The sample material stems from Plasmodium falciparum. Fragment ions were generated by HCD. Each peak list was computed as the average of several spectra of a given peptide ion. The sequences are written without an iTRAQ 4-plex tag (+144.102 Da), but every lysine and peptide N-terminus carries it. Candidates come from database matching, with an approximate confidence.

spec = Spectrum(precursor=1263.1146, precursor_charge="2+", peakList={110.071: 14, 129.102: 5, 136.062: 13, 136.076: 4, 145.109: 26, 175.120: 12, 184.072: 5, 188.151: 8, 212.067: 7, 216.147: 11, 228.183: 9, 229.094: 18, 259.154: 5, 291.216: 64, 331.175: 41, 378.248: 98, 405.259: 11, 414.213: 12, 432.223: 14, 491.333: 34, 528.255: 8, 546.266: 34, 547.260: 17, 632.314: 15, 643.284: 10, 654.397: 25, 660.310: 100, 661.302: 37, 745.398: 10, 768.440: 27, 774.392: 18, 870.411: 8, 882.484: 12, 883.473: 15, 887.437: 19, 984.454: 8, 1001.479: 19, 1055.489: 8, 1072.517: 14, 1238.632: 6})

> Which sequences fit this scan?
ADTNNINNASQNNQNNYISK
Confidence: 0.99
Other contenders: n/a

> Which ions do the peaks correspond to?
- 660.310: b(5)
- 378.248: y(2)
- 291.216: y(1)
- 331.175: b(2)
- 661.302: b(5) isotope
- 491.333: y(3)
- 546.266: b(4)
- 768.440: y(5)
- 145.109: cleaved tag
- 654.397: y(4)
- 887.437: b(7)
- 1001.479: b(8)
- 229.094: internal NN
- 632.314: a(5)
- 432.223: b(3)
- 1072.517: b(9)
- 414.213: b(3)-H2O
- 882.484: y(6)
- 216.147: b(1)
- 643.284: b(5)-NH3
- 1055.489: b(9)-NH3
- 528.255: b(4)-H2O
- 984.454: b(8)-NH3
- 870.411: b(7)-NH3
- 188.151: a(1)
- 1238.632: y(9)
- 136.076: imm. Y